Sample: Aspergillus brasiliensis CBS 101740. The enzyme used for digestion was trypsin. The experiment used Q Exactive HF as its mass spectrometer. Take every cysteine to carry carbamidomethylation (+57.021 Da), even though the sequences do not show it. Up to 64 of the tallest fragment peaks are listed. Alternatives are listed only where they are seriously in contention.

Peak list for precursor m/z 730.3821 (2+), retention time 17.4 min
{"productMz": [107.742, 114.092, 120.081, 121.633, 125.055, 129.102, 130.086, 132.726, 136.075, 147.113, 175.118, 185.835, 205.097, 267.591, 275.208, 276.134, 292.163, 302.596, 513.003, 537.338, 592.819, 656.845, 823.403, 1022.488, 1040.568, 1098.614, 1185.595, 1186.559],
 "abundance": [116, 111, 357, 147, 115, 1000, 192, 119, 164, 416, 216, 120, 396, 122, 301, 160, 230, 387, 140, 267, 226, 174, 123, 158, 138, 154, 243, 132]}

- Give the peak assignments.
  {"147.113": "y1", "275.208": "y2", "537.338": "y4", "1040.568": "y8", "592.819": "y10++", "656.845": "y12++", "205.097": "b2", "276.134": "b3", "1022.488": "b10", "129.102": "y1-H2O", "130.086": "y1-NH3", "292.163": "internal YK", "120.081": "immonium F", "136.075": "immonium Y"}

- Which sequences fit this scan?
  FGASGPYKDVYKK (99%)

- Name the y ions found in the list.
  y1, y2, y4, y8, y10 and y12.

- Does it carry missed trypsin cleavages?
  Missed cleavage count: 2; located after K8 and K12.

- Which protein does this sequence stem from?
  Transketolase (ASPBRDRAFT_194499, A0A1L9UPI5), residues 636 to 648.

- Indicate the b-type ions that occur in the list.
  b2, b3 and b10.